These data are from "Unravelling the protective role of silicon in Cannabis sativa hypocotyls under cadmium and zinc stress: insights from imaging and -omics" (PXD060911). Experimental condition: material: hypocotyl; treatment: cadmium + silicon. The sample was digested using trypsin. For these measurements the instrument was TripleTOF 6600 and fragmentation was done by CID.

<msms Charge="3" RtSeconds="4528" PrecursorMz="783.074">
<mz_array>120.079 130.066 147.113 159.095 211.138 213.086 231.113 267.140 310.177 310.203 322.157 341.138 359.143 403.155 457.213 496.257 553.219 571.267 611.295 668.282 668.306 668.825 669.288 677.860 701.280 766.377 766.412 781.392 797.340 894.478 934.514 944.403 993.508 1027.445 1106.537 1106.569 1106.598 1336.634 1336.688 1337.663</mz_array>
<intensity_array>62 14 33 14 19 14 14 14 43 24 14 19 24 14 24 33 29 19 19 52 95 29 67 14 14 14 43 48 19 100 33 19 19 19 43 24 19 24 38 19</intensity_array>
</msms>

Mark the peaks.
m/z 120.079: imm F
m/z 147.113: y1
m/z 213.086: internal PD
m/z 310.177: y2
m/z 457.213: internal PFPD
m/z 496.257: y3
m/z 611.295: y4
m/z 668.306: y5
m/z 766.412: b7
m/z 781.392: y6
m/z 894.478: y7
m/z 934.514: b9
m/z 1106.537: b11

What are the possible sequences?
1. IPVPFPDPAGDFTVLIGDWYK [near certain]

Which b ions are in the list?
b7, b9 and b11.

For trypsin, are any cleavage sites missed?
No missed cleavages.

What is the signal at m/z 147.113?
m/z 147.113 is identified as y1, representing the last residue (K), charge 1+.

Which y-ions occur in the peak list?
y1, y2, y3, y4, y5, y6 and y7.